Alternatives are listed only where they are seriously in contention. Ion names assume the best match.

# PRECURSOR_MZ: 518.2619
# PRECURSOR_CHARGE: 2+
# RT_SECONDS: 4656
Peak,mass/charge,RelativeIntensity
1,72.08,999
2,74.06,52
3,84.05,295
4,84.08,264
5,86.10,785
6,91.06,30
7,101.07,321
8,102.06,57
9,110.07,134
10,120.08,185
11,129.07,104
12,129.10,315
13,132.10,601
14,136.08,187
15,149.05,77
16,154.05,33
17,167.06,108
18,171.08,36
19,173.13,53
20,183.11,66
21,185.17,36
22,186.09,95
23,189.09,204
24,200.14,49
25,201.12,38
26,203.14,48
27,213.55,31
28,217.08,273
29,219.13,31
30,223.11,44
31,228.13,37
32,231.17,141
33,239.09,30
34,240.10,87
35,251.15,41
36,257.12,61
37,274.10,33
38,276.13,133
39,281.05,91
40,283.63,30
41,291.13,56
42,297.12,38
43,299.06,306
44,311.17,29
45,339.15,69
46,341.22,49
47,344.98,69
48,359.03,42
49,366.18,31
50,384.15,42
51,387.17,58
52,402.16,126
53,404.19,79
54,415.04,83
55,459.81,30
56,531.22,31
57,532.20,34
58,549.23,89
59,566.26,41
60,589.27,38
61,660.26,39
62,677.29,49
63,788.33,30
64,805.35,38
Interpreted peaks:
- y1, 132.10
- y2, 231.17
- b2, 217.08
- b3, 274.10
- b4, 402.16
- b5, 549.23
- b6, 677.29
- b7, 805.35
- y3-H2O, 341.22
- b4-H2O, 384.15
- b5-H2O, 531.22
- b5-NH3, 532.20
- b6-NH3, 660.26
- b7-NH3, 788.33
- a2, 189.09
- int GQ, 186.09
- int QV-CO, 200.14
- int QV, 228.13
- int QQ, 257.12
- int QF, 276.13
- int QFQ, 404.19
- imm. V, 72.08
- imm. E-H2O, 84.05
- imm. L/I, 86.10
- imm. Q, 101.07
- imm. E, 102.06
- imm. F, 120.08
Leading candidate: SEGQFQQVL
Conf.: 0.99
Mods: none; Formula: C45H70N12O16; Explained intensity: 63%; Backbone bonds with an ion: 7 of 8; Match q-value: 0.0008; Protein match: Protein argonaute-2 (AGO2, Q9UKV8); Order not fixed by the main ion series: S1-E2

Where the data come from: The sample was obtained from Homo sapiens. Conditions of this sample: strain: HAP1; material: cultured cells; extract: HLA class I immunopeptides (W6/32 immunoprecipitation). Sample preparation did not include digestion with a protease. Fragment spectra were generated by HCD and measured on Q Exactive HF.